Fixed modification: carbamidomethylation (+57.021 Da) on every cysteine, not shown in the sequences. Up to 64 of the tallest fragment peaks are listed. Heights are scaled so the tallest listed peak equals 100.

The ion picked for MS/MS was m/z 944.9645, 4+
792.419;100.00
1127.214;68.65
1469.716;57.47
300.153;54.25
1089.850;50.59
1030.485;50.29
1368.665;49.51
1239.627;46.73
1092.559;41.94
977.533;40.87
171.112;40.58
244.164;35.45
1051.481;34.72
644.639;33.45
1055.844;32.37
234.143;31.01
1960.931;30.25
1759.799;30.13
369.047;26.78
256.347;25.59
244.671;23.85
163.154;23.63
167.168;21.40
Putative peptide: GIEVLLLSDRIDEWM[Oxidation]MNYLTEFDGKPFQSVSK
Reliability: 0.45
Lower-ranked matches: GIEVLLLSDRIDEWMM[Oxidation]NYLTEFDGKPFQSVSK (0.45)
Neutral mass: 3775.829 Da
Fragment ions (best match):
792.419;100.00 = y7+
1127.214;68.65 = ?
1469.716;57.47 = y13+
300.153;54.25 = b3+
1089.850;50.59 = ?
1030.485;50.29 = ?
1368.665;49.51 = y12+
1239.627;46.73 = y11+
1092.559;41.94 = y10+
977.533;40.87 = y9+
171.112;40.58 = b2+
244.164;35.45 = ?
1051.481;34.72 = y26+++
644.639;33.45 = ?
1055.844;32.37 = ?
234.143;31.01 = y2+
1960.931;30.25 = ?
1759.799;30.13 = ?
369.047;26.78 = ?
256.347;25.59 = ?
244.671;23.85 = ?
163.154;23.63 = ?
167.168;21.40 = ?

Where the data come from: The peptides come from proteins digested with trypsin. The instrument was Orbitrap Fusion Lumos, and the fragmentation method was HCD.